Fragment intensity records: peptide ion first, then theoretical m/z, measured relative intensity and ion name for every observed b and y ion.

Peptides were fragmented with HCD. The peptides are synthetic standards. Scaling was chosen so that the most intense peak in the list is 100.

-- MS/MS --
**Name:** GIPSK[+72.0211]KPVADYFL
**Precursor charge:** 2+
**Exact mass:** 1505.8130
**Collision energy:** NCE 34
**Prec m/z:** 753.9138
Mass|INTENSITY|ion
132.102|13|y1
171.113|24|b2
268.166|11|b3
279.170|100|y2
390.734|13|b7^2
668.861|18|y11^2
824.419|24|y7
952.514|21|y8
1065.594|15|b10
1228.657|21|b11
1239.662|26|y10
1336.715|29|y11

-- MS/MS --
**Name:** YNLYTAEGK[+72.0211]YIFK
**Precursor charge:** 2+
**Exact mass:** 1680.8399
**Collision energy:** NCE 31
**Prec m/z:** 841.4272
Mass|INTENSITY|ion
147.113|40|y1
278.114|100|b2
294.181|9|y2
391.198|21|b3
407.265|9|y3
554.261|1|b4
564.800|1|y9^2
570.329|11|y4
726.346|1|b6
770.445|1|y5
827.466|15|y6
956.509|13|y7
1027.546|11|y8
1112.526|4|b9
1128.594|23|y9
1291.657|11|y10
1404.741|8|y11

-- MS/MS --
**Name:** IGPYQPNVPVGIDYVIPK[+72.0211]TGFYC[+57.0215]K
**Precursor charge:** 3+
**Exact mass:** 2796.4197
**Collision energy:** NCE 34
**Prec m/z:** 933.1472
Mass|INTENSITY|ion
147.113|87|y1
171.113|43|b2
268.166|45|b3
559.287|51|b5
724.368|21|y11^2
838.424|17|y13^2
869.452|95|b8
916.469|100|y15^2
964.995|40|y16^2
966.504|21|b9
1065.573|32|b10
1122.594|30|b11
1164.617|33|b21^2

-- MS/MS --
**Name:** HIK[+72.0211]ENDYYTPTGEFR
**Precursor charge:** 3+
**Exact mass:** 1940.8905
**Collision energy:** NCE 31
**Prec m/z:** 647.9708
Mass|INTENSITY|ion
175.119|73|y1
251.150|11|b2
322.187|17|y2
347.680|4|b5^2
353.680|37|y6^2
404.203|3|y7^2
405.193|13|b6^2
451.266|11|b3
486.725|3|b7^2
508.251|16|y4
568.256|3|b8^2
580.309|8|b4
609.299|21|y5
618.780|6|b9^2
694.352|10|b5
706.352|100|y6
807.400|21|y7
809.379|40|b6
884.397|1|b14^2
970.463|13|y8
972.442|45|b7
1133.526|1|y9
1135.505|10|b8
1236.553|2|b9

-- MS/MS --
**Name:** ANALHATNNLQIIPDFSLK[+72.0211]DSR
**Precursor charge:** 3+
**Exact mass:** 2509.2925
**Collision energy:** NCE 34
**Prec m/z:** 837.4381
Mass|INTENSITY|ion
175.119|17|y1
186.087|4|b2
257.124|4|b3
262.151|22|y2
377.178|4|y3
454.223|13|b9^2
507.267|5|b5
510.765|9|b10^2
568.783|6|y9^2
574.794|5|b11^2
577.294|4|y4
578.305|7|b6
631.336|3|b12^2
679.352|4|b7
690.378|4|y5
777.410|6|y6
793.395|6|b8
907.438|22|b9
924.479|22|y7
1020.522|20|b10
1039.505|9|y8
1136.558|100|y9
1148.581|22|b11
1249.642|13|y10
1261.665|9|b12
1362.726|6|y11
1374.749|2|b13